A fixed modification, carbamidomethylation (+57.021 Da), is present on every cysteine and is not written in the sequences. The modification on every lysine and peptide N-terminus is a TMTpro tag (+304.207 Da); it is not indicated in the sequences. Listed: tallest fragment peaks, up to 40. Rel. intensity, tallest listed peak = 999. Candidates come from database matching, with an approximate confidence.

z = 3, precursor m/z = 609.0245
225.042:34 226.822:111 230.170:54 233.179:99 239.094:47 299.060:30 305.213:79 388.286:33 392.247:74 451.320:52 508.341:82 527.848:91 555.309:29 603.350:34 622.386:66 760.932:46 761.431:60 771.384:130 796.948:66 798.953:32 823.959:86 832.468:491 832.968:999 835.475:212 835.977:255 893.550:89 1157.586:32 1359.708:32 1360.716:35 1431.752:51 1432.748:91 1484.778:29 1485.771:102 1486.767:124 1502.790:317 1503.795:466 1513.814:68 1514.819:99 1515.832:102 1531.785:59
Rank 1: SYTDKNGK (90%)
PTMs: only the fixed ones | Chemical formula: C62[13C]21H136N14[15N]6O24 | Theoretical neutral mass: 1824.0563 Da | Precursor mass error: -2.5 ppm | Cleavages seen: 6 of 7 | Protein's organism: Bdellovibrio bacteriovorus | Residues the ladder does not order: T3-D4
Annotation: 305.213 tag ion, 392.247 b_1, 451.320 y_1, 508.341 y_2, 527.848 y_4²⁺, 555.309 b_2, 603.350 precursor-NH3³⁺, 622.386 y_3, 771.384 b_4

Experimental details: Sample source (organism): Bdellovibrio bacteriovorus HD100. Recorded for this sample: strain: HD100 and K-12 MG1655; material: cell pellet; genotype: wild type; medium: Ca/HEPES buffer. The enzyme used for digestion was trypsin. Recorded on Orbitrap Fusion Lumos.